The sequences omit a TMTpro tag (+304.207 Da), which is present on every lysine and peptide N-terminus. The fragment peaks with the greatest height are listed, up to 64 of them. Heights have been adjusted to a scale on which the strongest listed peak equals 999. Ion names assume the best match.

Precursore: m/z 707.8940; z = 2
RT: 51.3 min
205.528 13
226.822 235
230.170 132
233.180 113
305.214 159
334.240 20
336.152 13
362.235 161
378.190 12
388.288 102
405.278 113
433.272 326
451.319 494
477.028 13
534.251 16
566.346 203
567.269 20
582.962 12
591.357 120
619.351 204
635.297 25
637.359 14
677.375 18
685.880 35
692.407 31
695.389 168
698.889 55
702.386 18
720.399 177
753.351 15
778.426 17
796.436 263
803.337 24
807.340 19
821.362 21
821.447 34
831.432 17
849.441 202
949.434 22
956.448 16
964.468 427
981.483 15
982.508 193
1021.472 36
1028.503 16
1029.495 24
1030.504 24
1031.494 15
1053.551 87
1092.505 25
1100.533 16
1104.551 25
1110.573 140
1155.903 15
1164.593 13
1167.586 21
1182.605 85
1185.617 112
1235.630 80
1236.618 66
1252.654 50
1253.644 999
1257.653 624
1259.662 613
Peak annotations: 451.32 (y1+ +K), 566.35 (y2+ +D), 695.39 (y3+ +E), 796.44 (y4+ +T), 982.51 (y5+ +W), 1053.55 (y6+ +A), 362.24 (b1+ +G), 433.27 (b2+ +A), 619.35 (b3+ +W), 720.40 (b4+ +T), 849.44 (b5+ +E), 964.47 (b6+ +D), 677.38 (y3-H2O+), 778.43 (y4-H2O+), 702.39 (b4-H2O+), 831.43 (b5-H2O+), 334.24 (a1+), 405.28 (a2+), 591.36 (a3+), 692.41 (a4+), 821.45 (a5+), 698.89 (prec-H2O++), 305.21 (tag ion)
Candidate: GAWTEDK (99%)
Mods: only the fixed ones
Monoisotopic mass: 1413.7749 Da
Error: -1.0 ppm
Explained intensity: 47%
Cleavages seen: 6 of 6
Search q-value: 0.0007
Source protein: Porin (Bd0459, Q6MQK7)
Species: Bdellovibrio bacteriovorus
Measured neutral mass: 1413.773 Da

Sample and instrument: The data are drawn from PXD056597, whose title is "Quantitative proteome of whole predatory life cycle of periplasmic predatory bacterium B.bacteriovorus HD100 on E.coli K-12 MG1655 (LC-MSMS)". Species: Bdellovibrio bacteriovorus HD100. Conditions of this sample: strain: HD100 and K-12 MG1655; material: cell pellet; genotype: wild type; medium: Ca/HEPES buffer. Digestion protease: trypsin. For these measurements the instrument was Orbitrap Fusion Lumos.